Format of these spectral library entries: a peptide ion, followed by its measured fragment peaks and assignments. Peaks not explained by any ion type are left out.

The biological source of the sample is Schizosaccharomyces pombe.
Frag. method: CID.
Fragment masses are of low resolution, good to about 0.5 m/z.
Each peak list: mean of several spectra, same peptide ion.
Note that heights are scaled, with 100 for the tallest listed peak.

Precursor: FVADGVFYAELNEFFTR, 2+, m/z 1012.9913
(1750.70, 9) [b15 13C]  (1749.70, 13) [b15]
(1707.70, 6) [y14]  (1603.60, 13) [b14 13C]
(1602.60, 20) [b14]  (1593.70, 10) [y13 13C]
(1592.70, 17) [y13]  (1585.70, 8) [b14-NH3]
(1535.80, 5) [y12]  (1456.60, 12) [b13 13C]
(1455.60, 22) [b13]  (1437.60, 55) [y11 13C]
(1436.60, 100) [y11]  (1418.70, 7) [y11-H2O]
(1327.60, 6) [b12 13C]  (1326.60, 10) [b12]
(1290.60, 28) [y10 13C]  (1289.60, 66) [y10]
(1271.60, 5) [y10-H2O]  (1213.50, 12) [b11 13C]
(1212.50, 26) [b11]  (1127.50, 24) [y9 13C]
(1126.50, 72) [y9]  (1109.50, 6) [y9-NH3]
(1108.60, 6) [y9-H2O]  (1100.50, 6) [b10 13C]
(1099.40, 14) [b10]  (1081.50, 7) [b10-H2O]
(1056.50, 18) [y8 13C]  (1055.50, 56) [y8]
(1037.40, 6) [y8-H2O]  (971.50, 7) [b9 13C]
(970.40, 18) [b9]  (952.40, 9) [b9-H2O]
(927.50, 14) [y7 13C]  (926.50, 40) [y7]
(900.50, 6) [b8 13C]  (899.40, 19) [b8]
(890.20, 18) [y15²⁺]  (881.40, 16) [b8-H2O]
(871.40, 6) [a8]  (854.40, 6) [y14²⁺]
(814.50, 16) [y6 13C]  (813.40, 66) [y6]
(795.40, 6) [y6-H2O]  (736.30, 11) [b7]
(718.40, 8) [b7-H2O]  (700.40, 6) [y5 13C]
(699.40, 20) [y5]  (589.30, 13) [b6]
(570.40, 36) [y4]  (433.30, 6) [b4]
(423.30, 21) [y3]
Assignment confidence: 99%